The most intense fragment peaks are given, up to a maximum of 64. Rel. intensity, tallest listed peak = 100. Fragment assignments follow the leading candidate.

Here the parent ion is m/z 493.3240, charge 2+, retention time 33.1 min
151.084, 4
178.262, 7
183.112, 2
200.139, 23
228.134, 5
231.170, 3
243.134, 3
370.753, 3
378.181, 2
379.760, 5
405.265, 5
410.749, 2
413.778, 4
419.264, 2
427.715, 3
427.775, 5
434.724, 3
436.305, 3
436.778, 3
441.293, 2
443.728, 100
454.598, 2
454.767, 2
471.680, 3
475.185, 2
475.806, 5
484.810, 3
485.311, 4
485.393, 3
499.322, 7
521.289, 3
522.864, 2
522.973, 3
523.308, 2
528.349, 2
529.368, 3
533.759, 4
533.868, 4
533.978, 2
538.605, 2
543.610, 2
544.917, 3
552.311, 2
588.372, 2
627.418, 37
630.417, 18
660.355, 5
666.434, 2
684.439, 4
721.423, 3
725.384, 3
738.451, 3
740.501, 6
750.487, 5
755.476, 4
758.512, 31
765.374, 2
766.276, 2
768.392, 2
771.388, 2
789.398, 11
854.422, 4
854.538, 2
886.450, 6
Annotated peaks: a_2 = 200.139, b_2 = 228.134, y_2 = 231.170, y_7-H2O++ = 370.753, y_7++ = 379.760, b_8-NH3++ = 419.264, b_8++ = 427.775, y_8++ = 436.305, p-NH3++ = 484.810, y_5 = 529.368, y_6 = 630.417, b_6-H2O = 666.434, b_6 = 684.439, b_7-NH3 = 738.451, y_7-H2O = 740.501, b_7 = 755.476, y_7 = 758.512, b_8 = 854.538
Plausible peptides:
1) NIKTKVAVL [firm]
Elemental formula: C45H84N12O12
Monoisotopic mass: 984.6332 Da
Precursor mass error: +0.3 ppm
Backbone bonds with an ion: 7 of 8
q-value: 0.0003
Stretches of unproven order: K5-V6
Looks chimeric with: VPEEKAAEL/2 at m/z 493.26, with y_6 = 660.355, b_7 = 725.384, y_7 = 789.398, b_8 = 854.422, y_8 = 886.450

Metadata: The analysed material came from Homo sapiens. Conditions of this sample: material: brain tumor tissue; clinical group: medulloblastoma; extract: HLA class I immunoprecipitation (W6/32). Protease digestion: not performed. Fragmentation by CID; spectra measured on Orbitrap Fusion Lumos.